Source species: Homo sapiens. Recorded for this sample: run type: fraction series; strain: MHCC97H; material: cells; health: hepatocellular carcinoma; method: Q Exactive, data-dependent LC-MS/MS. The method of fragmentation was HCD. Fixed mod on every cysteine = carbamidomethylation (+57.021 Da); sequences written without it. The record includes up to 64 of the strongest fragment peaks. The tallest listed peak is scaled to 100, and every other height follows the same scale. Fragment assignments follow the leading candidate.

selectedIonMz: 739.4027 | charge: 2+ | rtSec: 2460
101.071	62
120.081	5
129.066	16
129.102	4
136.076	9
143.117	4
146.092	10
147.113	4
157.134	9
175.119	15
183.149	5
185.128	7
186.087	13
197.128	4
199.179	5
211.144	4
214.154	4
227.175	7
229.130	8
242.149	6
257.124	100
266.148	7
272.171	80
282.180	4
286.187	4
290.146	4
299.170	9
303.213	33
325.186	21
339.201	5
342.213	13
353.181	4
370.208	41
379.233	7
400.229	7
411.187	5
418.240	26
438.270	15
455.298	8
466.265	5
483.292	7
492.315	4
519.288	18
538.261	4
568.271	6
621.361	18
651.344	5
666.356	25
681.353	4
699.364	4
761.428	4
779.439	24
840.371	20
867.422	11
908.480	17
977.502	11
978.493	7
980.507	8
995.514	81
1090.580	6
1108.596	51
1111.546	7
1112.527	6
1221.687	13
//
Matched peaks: 101.071 = a2, 120.081 = imm(F), 129.066 = b2, 129.102 = y1-H2O, 147.113 = y1, 186.087 = int(GQ), 199.179 = int(LL-CO), 214.154 = int(QL-CO), 227.175 = int(LL), 229.130 = a3, 242.149 = int(QL), 257.124 = b3, 286.187 = y2-NH3, 299.170 = int(GQL), 303.213 = y2, 342.213 = a4, 353.181 = b4-NH3, 370.208 = b4, 400.229 = y3-H2O, 418.240 = y3, 455.298 = a5, 466.265 = b5-NH3, 483.292 = b5, 519.288 = y4, 666.356 = y5, 681.353 = b7-H2O, 699.364 = b7, 761.428 = y6-H2O, 779.439 = y6, 908.480 = y7, 977.502 = y8-H2O, 978.493 = y8-NH3, 995.514 = y8, 1090.580 = y9-H2O, 1108.596 = y9, 1221.687 = y10
Hits:
1. AGQLLSELFTN[+0.9840]RK, probability 0.65
2. AGQLISELFTN[+0.9840]RK, probability 0.30
The sequence fits with Ile and with Leu.
Measured neutral mass: 1476.791 Da